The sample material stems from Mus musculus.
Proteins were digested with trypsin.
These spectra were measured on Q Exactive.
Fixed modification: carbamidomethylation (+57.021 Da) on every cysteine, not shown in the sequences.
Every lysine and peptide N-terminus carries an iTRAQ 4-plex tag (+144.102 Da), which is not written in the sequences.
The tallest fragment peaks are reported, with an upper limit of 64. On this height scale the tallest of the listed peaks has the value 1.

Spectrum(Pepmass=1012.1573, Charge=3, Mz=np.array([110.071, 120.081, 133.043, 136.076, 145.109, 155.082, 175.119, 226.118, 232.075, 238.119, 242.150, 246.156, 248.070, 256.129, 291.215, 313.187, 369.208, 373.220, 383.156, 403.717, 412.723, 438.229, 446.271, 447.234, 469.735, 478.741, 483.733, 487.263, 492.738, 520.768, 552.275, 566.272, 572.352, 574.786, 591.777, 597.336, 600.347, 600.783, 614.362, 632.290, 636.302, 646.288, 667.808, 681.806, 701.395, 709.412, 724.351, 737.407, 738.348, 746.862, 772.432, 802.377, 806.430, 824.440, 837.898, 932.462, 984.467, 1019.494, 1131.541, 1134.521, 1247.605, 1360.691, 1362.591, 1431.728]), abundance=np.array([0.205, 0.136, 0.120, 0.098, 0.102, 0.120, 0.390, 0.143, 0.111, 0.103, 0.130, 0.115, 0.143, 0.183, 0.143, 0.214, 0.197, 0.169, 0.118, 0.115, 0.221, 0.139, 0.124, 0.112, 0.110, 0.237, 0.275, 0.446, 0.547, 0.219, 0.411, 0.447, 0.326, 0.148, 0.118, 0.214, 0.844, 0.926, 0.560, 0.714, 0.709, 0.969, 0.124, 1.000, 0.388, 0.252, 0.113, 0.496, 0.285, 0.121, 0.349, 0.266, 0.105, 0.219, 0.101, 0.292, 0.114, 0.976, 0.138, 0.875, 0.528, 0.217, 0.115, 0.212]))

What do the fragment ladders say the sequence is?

With m/z 1012.1573 and charge 3+, the precursor has a neutral mass of 3033.450 Da.

y ladder from the C-terminus, baseline water + proton = 19.018:
y1 175.119: +156.101 = R
y2 246.156: +71.037 = A
y4 446.271: +200.115 = a gap, perhaps L/I + S, or T + V
y6 614.362: +168.091 = a gap, perhaps A + P
y7 701.395: +87.033 = S
y8 772.432: +71.037 = A
y9 932.462: +160.030 = C(+57.02)
y10 1019.494: +87.032 = S
y11 1134.521: +115.027 = D
y12 1247.605: +113.084 = L/I
y13 1360.691: +113.086 = L/I
y14 1431.728: +71.037 = A
The gap from the last y ion to the whole peptide (MH+) is 1602.73, which corresponds to an unresolved gap

b series, reading in from the N-terminus, initial value a proton (1.007):
b2 373.220: +372.213 = a gap, perhaps D + L/I, or E + V, or M + P, after taking off the terminal +144.10
b3 487.263: +114.043 = N
b4 600.347: +113.084 = L/I
b5 737.407: +137.060 = H
b6 824.440: +87.033 = S
b7 984.467: +160.027 = C(+57.02)
b8 1131.541: +147.074 = F

Given the precursor mass, the b ion at 1131.541 and the y ion at 1431.728 break bonds that are 472.20 apart: an unresolved gap

Together the steps give [gap 372.213]NLHSCF[gap 472.20]ALLDSCAS[gap 168.091][gap 200.115]AR, with each open stretch written as its mass. L is written for L/I.

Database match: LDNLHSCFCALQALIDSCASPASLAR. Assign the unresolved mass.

372.213 Da is (+144.10)-LD, whose residues add up to 372.213.
472.20 Da is C(+57.02)ALQ, whose residues add up to 472.210.
168.091 Da is PA, whose residues add up to 168.090.
200.115 Da is SL, whose residues add up to 200.116.
The whole peptide comes to 3033.459 Da, against 3033.450 measured.

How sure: near certain, 99%
Annotation:
ion	m/z
immonium H	110.071
immonium F	120.081
immonium C(cam)	133.043
tag ion	145.109
y1	175.119
internal CA	232.075
internal ASP-H2O	238.119
internal LQ	242.150
y2	246.156
internal SC	248.070
internal ASP	256.129
internal ALQ	313.187
b5²⁺	369.208
b2	373.220
b6-H2O²⁺	403.717
b6²⁺	412.723
y4	446.271
b7-H2O²⁺	483.733
b3	487.263
b7²⁺	492.738
b8²⁺	566.272
a4	572.352
y6-NH3	597.336
b4	600.347
y6	614.362
b9²⁺	646.288
b10²⁺	681.806
y7	701.395
a5	709.412
b5	737.407
b11²⁺	738.348
y8	772.432
b12²⁺	802.377
b6-H2O	806.430
b6	824.440
b13²⁺	837.898
y9	932.462
b7	984.467
y10	1019.494
b8	1131.541
y11	1134.521
y12	1247.605
y13	1360.691
y14	1431.728